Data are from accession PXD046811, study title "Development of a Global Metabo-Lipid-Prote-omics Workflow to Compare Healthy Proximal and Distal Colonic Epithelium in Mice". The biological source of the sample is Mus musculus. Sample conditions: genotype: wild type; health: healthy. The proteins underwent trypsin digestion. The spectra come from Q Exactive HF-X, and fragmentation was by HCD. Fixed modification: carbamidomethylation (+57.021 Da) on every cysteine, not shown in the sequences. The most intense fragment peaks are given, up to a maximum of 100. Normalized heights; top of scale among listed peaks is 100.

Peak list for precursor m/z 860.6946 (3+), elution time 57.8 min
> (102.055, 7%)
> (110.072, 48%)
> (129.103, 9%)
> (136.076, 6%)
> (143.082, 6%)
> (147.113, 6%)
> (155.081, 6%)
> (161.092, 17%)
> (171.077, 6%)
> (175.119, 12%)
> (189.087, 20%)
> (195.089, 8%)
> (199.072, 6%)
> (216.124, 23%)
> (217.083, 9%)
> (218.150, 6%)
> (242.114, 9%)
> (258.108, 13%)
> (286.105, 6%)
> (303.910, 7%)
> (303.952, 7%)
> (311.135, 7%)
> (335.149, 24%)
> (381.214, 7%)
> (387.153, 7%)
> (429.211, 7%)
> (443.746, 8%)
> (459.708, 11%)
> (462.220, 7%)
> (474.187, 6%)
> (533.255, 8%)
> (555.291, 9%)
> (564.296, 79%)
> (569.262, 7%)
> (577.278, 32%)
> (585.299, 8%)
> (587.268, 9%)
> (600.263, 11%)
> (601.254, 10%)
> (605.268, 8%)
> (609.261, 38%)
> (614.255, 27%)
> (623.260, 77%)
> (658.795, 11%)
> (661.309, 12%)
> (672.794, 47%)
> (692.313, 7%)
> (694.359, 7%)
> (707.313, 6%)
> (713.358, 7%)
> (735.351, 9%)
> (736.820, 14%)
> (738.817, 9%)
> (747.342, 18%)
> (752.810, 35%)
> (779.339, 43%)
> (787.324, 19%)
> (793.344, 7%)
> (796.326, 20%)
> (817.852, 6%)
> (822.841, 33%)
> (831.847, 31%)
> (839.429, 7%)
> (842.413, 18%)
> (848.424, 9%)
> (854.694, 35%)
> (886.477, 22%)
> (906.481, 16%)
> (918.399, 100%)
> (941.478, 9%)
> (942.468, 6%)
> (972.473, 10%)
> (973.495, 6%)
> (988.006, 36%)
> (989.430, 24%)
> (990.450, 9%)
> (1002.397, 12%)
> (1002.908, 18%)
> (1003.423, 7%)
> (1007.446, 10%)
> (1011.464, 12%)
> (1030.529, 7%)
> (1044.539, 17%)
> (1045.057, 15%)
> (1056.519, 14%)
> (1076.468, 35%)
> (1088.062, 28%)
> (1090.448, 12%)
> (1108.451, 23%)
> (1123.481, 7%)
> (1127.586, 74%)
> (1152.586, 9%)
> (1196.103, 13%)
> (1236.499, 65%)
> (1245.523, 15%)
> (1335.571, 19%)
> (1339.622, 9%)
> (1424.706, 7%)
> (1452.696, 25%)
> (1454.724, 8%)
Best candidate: EN(deam)GGDRETFTHVCSAPEDIECR, fair, 80%
Ion assignments:
a1	102.055
imm H	110.072
y1	175.119
a2	217.083
y2	335.149
y7(2+)	459.708
y4	577.278
b11-H2O(2+)	614.255
b11(2+)	623.260
b12(2+)	672.794
y5	692.313
y12(2+)	736.820
b13(2+)	752.810
y20(3+)	779.339
b14-H2O(2+)	787.324
b14(2+)	796.326
b15-H2O(2+)	822.841
b15(2+)	831.847
p-H2O(3+)	854.694
y7	918.399
y8	989.430
b18(2+)	1002.397
y9	1076.468
b10-H2O	1090.448
b10	1108.451
b20(2+)	1123.481
y10	1236.499
b11	1245.523
y11	1335.571